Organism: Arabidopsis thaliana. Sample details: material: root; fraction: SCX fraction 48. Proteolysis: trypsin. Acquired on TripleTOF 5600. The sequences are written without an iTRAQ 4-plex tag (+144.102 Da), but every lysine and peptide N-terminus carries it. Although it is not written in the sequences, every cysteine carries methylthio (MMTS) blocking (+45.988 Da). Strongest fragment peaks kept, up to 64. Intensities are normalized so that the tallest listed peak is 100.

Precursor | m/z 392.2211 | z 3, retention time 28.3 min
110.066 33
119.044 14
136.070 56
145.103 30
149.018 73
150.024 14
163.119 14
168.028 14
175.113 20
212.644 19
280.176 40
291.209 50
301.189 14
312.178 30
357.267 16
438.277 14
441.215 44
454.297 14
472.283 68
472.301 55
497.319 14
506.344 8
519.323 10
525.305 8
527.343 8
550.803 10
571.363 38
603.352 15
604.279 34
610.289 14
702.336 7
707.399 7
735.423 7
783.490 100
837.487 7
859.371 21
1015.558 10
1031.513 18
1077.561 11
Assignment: VLDVYEHR
P(correct): 90%
Modified residues: only the fixed ones | Elemental formula: C50[13C]3H83N14[15N]O15 | Intensity explained: 24% | Precursor neutral mass: 1173.641 Da | Residues whose order the peaks leave open: V1-L2, H7-R8
Annotated peaks: 312.178 y2; 441.215 y3; 604.279 y4; 357.267 b2; 472.283 b3; 571.363 b4